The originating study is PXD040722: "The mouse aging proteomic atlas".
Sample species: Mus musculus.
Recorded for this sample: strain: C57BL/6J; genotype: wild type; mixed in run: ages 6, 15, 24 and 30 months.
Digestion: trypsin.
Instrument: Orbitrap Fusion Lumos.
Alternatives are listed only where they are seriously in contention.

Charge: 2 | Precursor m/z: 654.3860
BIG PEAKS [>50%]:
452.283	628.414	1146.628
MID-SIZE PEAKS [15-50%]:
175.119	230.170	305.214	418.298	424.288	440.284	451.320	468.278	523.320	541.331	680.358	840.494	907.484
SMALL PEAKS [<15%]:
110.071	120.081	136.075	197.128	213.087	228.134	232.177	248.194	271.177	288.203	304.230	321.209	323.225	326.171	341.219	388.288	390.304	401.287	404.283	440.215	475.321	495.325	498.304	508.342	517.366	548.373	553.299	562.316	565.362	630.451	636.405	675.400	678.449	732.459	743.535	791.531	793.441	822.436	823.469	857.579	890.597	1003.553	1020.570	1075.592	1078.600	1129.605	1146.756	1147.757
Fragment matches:
  628.414 y5
  305.214 tag ion
  468.278 b1
  175.119 y1
  680.358 b3
  840.494 y7
  907.484 b5
  440.284 a1
  1020.570 b6
  440.215 PDLN internal
  793.441 b4
  553.299 PDLNL internal
  271.177 y2-NH3
  341.219 LNL internal
  498.304 y4-NH3
  288.203 y2
  823.469 y7-NH3
  326.171 PDL internal
  136.075 imm(Y)
  401.287 y3
Peptide matches:
* (+304.21)-YPDLNLIR (80%)
* (+304.21)-YPDLNLLR (15%)